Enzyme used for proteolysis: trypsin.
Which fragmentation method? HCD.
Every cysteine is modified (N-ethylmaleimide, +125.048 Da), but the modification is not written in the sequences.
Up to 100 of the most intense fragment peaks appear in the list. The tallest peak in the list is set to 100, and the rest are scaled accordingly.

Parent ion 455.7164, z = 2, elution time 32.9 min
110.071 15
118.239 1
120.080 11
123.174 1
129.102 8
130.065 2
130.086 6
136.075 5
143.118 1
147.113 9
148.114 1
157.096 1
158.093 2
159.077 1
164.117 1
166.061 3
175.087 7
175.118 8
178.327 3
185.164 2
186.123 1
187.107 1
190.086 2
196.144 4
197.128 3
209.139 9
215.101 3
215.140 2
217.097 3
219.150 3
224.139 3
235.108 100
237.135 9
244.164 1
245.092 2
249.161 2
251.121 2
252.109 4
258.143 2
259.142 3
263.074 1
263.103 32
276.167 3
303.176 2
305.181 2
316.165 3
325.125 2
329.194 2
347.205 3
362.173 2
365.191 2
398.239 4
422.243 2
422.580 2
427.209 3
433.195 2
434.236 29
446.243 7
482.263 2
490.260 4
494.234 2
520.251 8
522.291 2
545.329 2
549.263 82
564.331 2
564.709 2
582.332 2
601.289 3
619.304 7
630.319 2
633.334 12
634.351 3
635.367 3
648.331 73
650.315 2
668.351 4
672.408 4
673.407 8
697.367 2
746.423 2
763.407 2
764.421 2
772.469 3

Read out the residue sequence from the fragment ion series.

Precursor record: m/z 455.7164 | charge 2+ | neutral mass 909.418 Da.

The y series goes from the C-terminus, and its starting value is water plus a proton (19.018):
y1 175.118: +156.100 = R
y2 276.167: +101.049 = T
y3 347.205: +71.038 = A
y4 434.236: +87.031 = S
y5 549.263: +115.027 = D
y6 648.331: +99.068 = V
MH+ - last y ion: 262.09 = maybe D + F, or M + M; order not shown

The b series is read from the N-terminus and starts from a proton (1.007):
b2 263.103: +262.096 = maybe D + F, or M + M; order not shown
b3 362.173: +99.070 = V

Result: {262.096}VDSATR, incomplete where a mass is shown.

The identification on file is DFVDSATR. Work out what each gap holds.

262.096: DF, 262.095 by calculation
Its calculated mass is 909.419 Da, and the precursor gives 909.418.

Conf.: secure, 99%
Identified fragments: 175.118 -> y1, 276.167 -> y2, 347.205 -> y3, 434.236 -> y4, 549.263 -> y5, 648.331 -> y6, 263.103 -> b2, 362.173 -> b3, 158.093 -> y1-NH3, 259.142 -> y2-NH3, 329.194 -> y3-H2O, 630.319 -> y6-H2O, 245.092 -> b2-H2O, 235.108 -> a2, 159.077 -> internal SA, 187.107 -> internal VD-CO, 215.101 -> internal VD, 120.080 -> immonium F